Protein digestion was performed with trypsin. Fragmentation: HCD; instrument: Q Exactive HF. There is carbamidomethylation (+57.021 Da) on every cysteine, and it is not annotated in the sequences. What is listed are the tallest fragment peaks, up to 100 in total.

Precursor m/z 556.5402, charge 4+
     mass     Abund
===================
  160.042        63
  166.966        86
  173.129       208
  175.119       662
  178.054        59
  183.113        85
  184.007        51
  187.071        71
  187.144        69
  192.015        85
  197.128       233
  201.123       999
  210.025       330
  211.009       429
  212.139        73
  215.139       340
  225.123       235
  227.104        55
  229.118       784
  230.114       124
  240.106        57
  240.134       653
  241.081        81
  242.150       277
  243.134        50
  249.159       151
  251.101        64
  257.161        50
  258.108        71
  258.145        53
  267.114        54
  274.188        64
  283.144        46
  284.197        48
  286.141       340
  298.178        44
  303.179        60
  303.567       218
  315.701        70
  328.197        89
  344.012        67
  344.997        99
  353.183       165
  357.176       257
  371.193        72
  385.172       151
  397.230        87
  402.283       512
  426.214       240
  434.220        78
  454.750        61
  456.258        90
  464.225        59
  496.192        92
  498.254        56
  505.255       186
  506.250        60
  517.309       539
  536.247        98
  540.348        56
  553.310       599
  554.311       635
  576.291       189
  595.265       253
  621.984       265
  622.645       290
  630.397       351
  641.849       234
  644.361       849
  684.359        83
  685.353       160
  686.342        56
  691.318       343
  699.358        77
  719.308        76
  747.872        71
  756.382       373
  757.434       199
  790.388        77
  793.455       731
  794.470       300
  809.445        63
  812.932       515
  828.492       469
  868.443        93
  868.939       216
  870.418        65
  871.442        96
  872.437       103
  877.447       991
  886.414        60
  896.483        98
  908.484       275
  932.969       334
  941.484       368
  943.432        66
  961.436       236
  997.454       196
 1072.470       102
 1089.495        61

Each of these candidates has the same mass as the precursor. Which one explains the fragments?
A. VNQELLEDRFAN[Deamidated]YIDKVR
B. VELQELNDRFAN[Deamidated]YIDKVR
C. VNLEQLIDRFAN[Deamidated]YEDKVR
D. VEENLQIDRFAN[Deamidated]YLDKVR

Chosen: B (VELQELNDRFAN[Deamidated]YIDKVR). Matched fragment ions of the b and y series: 13 for A, 17 for B, 4 for C and 13 for D.

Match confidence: 99%
Matched peaks: 175.119 -> y1; 201.123 -> a2; 229.118 -> b2; 257.161 -> y2-NH3; 274.188 -> y2; 315.701 -> y5++; 353.183 -> int. ELQ-H2O; 357.176 -> int. ELN; 371.193 -> int. ELQ; 397.230 -> y6++; 402.283 -> y3; 454.750 -> y7++; 517.309 -> y4; 630.397 -> y5; 641.849 -> y10++; 699.358 -> y11++; 747.872 -> y12-NH3++; 756.382 -> y12++; 793.455 -> y6; 812.932 -> y13++; 868.443 -> y14-H2O++; 868.939 -> y14-NH3++; 877.447 -> y14++; 908.484 -> y7; 932.969 -> y15-NH3++; 941.484 -> y15++